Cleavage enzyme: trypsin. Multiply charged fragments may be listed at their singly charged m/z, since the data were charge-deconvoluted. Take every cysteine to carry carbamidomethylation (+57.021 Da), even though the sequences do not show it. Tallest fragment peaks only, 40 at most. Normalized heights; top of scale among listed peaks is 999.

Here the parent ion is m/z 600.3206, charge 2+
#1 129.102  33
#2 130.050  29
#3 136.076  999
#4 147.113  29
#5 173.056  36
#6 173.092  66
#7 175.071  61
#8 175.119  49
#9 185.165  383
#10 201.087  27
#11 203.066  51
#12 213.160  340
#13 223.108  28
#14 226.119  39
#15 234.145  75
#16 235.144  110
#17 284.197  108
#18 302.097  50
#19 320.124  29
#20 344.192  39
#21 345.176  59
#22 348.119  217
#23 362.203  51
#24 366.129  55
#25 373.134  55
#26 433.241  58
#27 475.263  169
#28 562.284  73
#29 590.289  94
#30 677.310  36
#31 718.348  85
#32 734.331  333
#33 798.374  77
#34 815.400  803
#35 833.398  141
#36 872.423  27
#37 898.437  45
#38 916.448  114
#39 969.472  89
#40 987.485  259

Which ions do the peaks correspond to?
175.119 = y1, 475.263 = y4, 590.289 = y5, 718.348 = y6, 815.400 = y7, 916.448 = y8, 987.485 = y9, 213.160 = b2, 284.197 = b3, 798.374 = y7-NH3, 898.437 = y8-H2O, 969.472 = y9-H2O, 185.165 = a2, 173.092 = int(AT), 226.119 = int(PQ)

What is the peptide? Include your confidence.
VLATPQDAQTR, probability 99%